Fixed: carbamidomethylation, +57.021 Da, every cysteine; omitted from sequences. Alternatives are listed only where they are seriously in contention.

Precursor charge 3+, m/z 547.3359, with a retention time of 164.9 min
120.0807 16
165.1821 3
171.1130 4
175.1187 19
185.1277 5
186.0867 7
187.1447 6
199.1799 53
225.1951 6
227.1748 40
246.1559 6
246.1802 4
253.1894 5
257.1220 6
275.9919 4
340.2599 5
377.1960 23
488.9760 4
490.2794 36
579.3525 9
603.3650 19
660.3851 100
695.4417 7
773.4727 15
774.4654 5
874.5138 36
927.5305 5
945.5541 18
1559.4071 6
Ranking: {"LLLAANVATLGLLMAR": "secure"}
PTMs: none
Mass error: +0.2 ppm
Intensity explained: 86%
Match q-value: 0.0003
Protein match: Neurochondrin (Ncdn, Q9Z0E0)
Protein positions: 563-578
Neutral mass: 1638.986 Da
Residues the ladder does not order: A4-V7
Explained peaks:
120.0807 16 ?
165.1821 3 ?
171.1130 4 int(VA)
175.1187 19 y1
185.1277 5 int(LA)
186.0867 7 int(AN)
187.1447 6 ?
199.1799 53 a2
225.1951 6 ?
227.1748 40 b2
246.1559 6 y2
246.1802 4 ?
253.1894 5 ?
257.1220 6 int(AAN)
275.9919 4 ?
340.2599 5 b3
377.1960 23 y3
488.9760 4 ?
490.2794 36 y4
579.3525 9 b6-NH3
603.3650 19 y5
660.3851 100 y6
695.4417 7 b7
773.4727 15 y7
774.4654 5 ?
874.5138 36 y8
927.5305 5 ?
945.5541 18 y9
1559.4071 6 ?

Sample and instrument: Biological source: Mus musculus. Sample conditions: material: whole brain lysate immunoprecipitate; treatment: anti-Gαo IP, GDP; dose: 100 µM nucleotide; extract: gel plug in-gel tryptic digest. The digestion used trypsin. Instrument used: Q Exactive Plus. Fragmentation used: HCD.